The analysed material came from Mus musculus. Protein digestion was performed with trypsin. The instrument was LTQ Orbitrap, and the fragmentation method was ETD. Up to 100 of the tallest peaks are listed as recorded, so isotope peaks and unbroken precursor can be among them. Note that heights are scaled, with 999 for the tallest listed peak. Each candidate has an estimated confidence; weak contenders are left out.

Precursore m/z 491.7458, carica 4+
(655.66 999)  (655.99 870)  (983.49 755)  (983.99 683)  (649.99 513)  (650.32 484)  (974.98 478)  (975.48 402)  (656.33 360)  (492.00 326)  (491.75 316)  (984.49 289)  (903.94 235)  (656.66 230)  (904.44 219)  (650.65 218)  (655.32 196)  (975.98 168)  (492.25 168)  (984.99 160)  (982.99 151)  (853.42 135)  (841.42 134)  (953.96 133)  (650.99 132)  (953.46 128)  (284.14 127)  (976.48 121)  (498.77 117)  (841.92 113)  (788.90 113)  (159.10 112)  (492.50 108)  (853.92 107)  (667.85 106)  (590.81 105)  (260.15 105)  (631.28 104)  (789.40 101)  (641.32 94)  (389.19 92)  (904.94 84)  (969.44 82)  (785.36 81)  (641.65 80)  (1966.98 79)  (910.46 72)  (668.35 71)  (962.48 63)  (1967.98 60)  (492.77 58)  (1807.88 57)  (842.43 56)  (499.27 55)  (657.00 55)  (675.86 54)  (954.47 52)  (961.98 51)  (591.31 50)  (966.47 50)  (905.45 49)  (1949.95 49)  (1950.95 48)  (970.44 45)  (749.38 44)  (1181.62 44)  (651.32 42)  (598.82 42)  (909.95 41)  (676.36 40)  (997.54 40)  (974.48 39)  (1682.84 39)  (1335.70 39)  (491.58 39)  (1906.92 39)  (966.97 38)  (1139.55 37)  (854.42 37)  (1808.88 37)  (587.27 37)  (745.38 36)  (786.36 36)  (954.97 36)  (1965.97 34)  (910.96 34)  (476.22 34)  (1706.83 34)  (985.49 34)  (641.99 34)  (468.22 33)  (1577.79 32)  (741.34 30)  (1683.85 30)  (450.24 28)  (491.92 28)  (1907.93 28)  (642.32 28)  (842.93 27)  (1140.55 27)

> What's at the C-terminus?
R = arginine.

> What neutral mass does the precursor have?
Applying (m/z − 1.00728) × 4 yields 1962.954 Da.

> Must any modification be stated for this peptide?
No modifications to list.

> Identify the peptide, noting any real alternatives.
EHSPYGPSPLGRPPSETR (prob. 99%)

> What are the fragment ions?
159.10 z1 | 260.15 z2 | 284.14 c2 | 389.19 z3 | 468.22 c4 | 476.22 z4 | 491.75 precursor^4 | 492.00 precursor^4 M+1 | 492.25 precursor^4 M+2 | 492.50 precursor^4 M+3 | 498.77 z9^2 | 499.27 z9^2 M+1 | 590.81 z11^2 | 591.31 z11^2 M+1 | 631.28 c5 | 655.32 precursor^3 | 667.85 z13^2 | 668.35 z13^2 M+1 | 745.38 c14^2 | 749.38 z14^2 | 785.36 c7 | 786.36 c7 M+1 | 788.90 c15^2 | 789.40 c15^2 M+1 | 841.42 z16^2 | 841.92 z16^2 M+1 | 842.43 z16^2 M+2 | 842.93 z16^2 M+3 | 853.42 c16^2 | 853.92 c16^2 M+1 | 854.42 c16^2 M+2 | 903.94 c17^2 | 904.44 c17^2 M+1 | 904.94 c17^2 M+2 | 905.45 c17^2 M+3 | 909.95 z17^2 | 910.46 z17^2 M+1 | 910.96 z17^2 M+2 | 997.54 z9+H | 1139.55 c11 | 1140.55 c11 M+1 | 1181.62 z11+H | 1335.70 z13+H | 1682.84 z16+H | 1683.85 z16+H M+1

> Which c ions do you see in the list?
c2, c4, c5, c7, c11, c14, c15, c16 and c17.

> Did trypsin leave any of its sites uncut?
Missed cleavages: none.

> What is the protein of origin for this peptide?
Melanoma inhibitory activity protein 2 (Mia2, Q91ZV0), residues 1110 to 1127.

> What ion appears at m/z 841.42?
The ion at m/z 841.42 is z16^2, corresponding to the last 16 residues (SPYGPSPLGRPPSETR), charge 2+.